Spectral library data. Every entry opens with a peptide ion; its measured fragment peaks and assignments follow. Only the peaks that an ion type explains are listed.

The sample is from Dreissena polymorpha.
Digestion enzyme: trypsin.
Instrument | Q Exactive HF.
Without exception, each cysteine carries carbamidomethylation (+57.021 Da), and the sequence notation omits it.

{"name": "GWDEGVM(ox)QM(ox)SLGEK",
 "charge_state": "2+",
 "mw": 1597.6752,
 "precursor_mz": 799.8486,
 "mz_values": [129.102, 130.087, 147.113, 159.091, 216.114, 244.108, 302.098, 333.176, 359.135, 533.292, 680.332, 808.380, 891.422, 955.424, 1047.516, 1111.496, 1240.545, 1291.583],
 "intensity_values": [0.47, 0.21, 0.44, 0.30, 1.00, 0.89, 0.28, 0.48, 0.50, 0.39, 0.13, 0.25, 0.55, 0.33, 0.48, 0.14, 0.14, 0.24],
 "assignment": ["y1-H2O", "y1-NH3", "y1", "imm W", "a2", "b2", "int DEG", "y3", "b3", "y5", "y6", "y7", "y8-CH4SO", "y8", "y10-CH4SO", "y10", "y11", "y12-CH4SO"]}
How sure: 99%

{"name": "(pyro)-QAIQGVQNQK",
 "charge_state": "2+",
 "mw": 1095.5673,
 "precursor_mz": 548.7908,
 "mz_values": [84.045, 84.081, 86.097, 101.071, 129.102, 130.086, 147.113, 155.081, 183.077, 186.087, 228.135, 242.149, 243.108, 257.162, 258.144, 268.164, 275.171, 285.155, 296.160, 299.171, 371.166, 372.189, 389.214, 399.199, 424.221, 481.241, 499.265, 500.247, 517.271, 616.345, 656.332, 673.362, 784.397, 801.416],
 "intensity_values": [0.15, 0.12, 1.00, 0.28, 0.20, 0.08, 0.12, 0.03, 0.02, 0.04, 0.04, 0.11, 0.07, 0.07, 0.09, 0.17, 0.08, 0.08, 0.10, 0.02, 0.02, 0.05, 0.19, 0.02, 0.06, 0.13, 0.08, 0.18, 0.14, 0.07, 0.07, 0.40, 0.17, 0.06],
 "assignment": ["a1", "imm K-NH3", "imm L/I", "imm Q", "y1-H2O", "y1-NH3", "y1", "a2", "b2", "int QG", "int VQ", "int IQ", "int QN", "y2-H2O", "y2-NH3", "a3", "y2", "int QGV", "b3", "int IQG", "int QNQ", "y3-NH3", "y3", "int GVQN", "b4", "b5", "y4-H2O", "y4-NH3", "y4", "y5", "y6-NH3", "y6", "y7-NH3", "y7"]}
How sure: 99%

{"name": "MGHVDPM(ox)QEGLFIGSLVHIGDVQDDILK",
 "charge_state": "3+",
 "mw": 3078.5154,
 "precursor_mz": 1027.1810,
 "mz_values": [229.119, 237.135, 240.100, 240.134, 258.110, 258.147, 260.197, 326.129, 352.163, 397.203, 425.196, 488.307, 540.224, 626.831, 830.465, 945.478, 1002.512, 1115.594, 1211.524, 1238.651, 1252.655, 1270.654, 1351.714, 1608.859, 1721.949],
 "intensity_values": [0.15, 0.14, 0.16, 0.52, 0.17, 0.13, 0.28, 1.00, 0.18, 0.28, 0.33, 0.19, 0.83, 0.28, 0.31, 0.13, 0.73, 0.44, 0.21, 0.15, 0.64, 0.14, 0.21, 0.35, 0.13],
 "assignment": ["int DI", "int HV", "int QE-H2O", "int IGS-H2O", "int QE", "int IGS", "y2", "b3", "int HVD", "a4", "b4", "y4", "b5", "y11^2+", "y7", "y8", "y9", "y10", "b11", "y23-CH4SO^2+", "y11", "y23^2+", "y12", "y15", "y16"]}
How sure: 99%

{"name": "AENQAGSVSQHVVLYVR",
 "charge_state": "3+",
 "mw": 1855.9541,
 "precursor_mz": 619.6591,
 "mz_values": [136.075, 158.092, 173.092, 175.119, 201.087, 216.096, 437.252, 443.265, 550.339, 649.406, 672.366, 707.894, 748.471, 885.536, 1013.583, 1100.614, 1343.733],
 "intensity_values": [0.46, 0.34, 0.49, 1.00, 0.36, 0.17, 0.13, 0.09, 0.12, 0.67, 0.34, 0.15, 0.43, 0.49, 0.11, 0.46, 0.10],
 "assignment": ["imm Y", "y1-NH3", "a2", "y1", "b2", "int AGS", "y3", "y7^2+", "y4", "y5", "y12^2+", "y13^2+", "y6", "y7", "y8", "y9", "y12"]}
How sure: 99%

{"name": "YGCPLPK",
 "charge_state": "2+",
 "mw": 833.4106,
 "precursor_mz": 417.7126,
 "mz_values": [70.066, 84.081, 86.097, 129.102, 130.086, 133.043, 136.076, 147.113, 183.149, 193.098, 211.144, 218.059, 221.092, 226.155, 244.166, 315.110, 357.250, 371.175, 381.122, 428.199, 454.302, 614.334, 671.355],
 "intensity_values": [0.08, 0.05, 0.07, 0.08, 0.03, 0.20, 1.00, 0.07, 0.08, 0.06, 0.04, 0.06, 0.08, 0.08, 0.50, 0.04, 0.01, 0.07, 0.05, 0.05, 0.14, 0.04, 0.15],
 "assignment": ["imm P", "imm K-NH3", "imm L/I", "y1-H2O", "y1-NH3", "imm C(cam)", "imm Y", "y1", "int PL-CO", "a2", "int PL", "int GC", "b2", "y2-H2O", "y2", "int GCP", "y3", "int CPL", "b3", "int GCPL", "y4", "y5", "y6"]}
How sure: 99%